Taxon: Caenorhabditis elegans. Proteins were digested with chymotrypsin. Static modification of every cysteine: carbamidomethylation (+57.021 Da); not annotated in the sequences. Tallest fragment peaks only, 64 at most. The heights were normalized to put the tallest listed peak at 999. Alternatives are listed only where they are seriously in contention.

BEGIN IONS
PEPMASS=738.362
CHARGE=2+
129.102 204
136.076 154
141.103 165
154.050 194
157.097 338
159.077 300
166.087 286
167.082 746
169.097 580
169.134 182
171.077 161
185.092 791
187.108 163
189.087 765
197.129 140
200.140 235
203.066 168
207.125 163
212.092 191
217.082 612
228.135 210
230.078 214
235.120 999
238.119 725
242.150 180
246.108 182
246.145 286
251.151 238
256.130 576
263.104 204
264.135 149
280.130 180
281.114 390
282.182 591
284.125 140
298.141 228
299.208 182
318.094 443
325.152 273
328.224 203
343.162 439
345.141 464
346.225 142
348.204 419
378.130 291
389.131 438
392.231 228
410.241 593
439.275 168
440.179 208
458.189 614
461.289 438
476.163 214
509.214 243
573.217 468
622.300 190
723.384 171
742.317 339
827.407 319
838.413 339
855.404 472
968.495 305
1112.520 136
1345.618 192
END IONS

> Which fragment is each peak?
246.145 -> y(2), 217.082 -> b(2), 345.141 -> b(3), 742.317 -> b(6), 855.404 -> b(7), 228.135 -> y(2)-18, 343.162 -> y(3)-18, 189.087 -> a(2), 827.407 -> a(7), 136.076 -> imm Y

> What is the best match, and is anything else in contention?
1) SEQYPHLIFDNL 99%

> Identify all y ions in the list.
y2.

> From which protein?
Brix domain-containing protein ZK795.3 (ZK795.3, O62518), residues 175 to 186.

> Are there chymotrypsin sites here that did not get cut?
2 in total, after L7 and F9.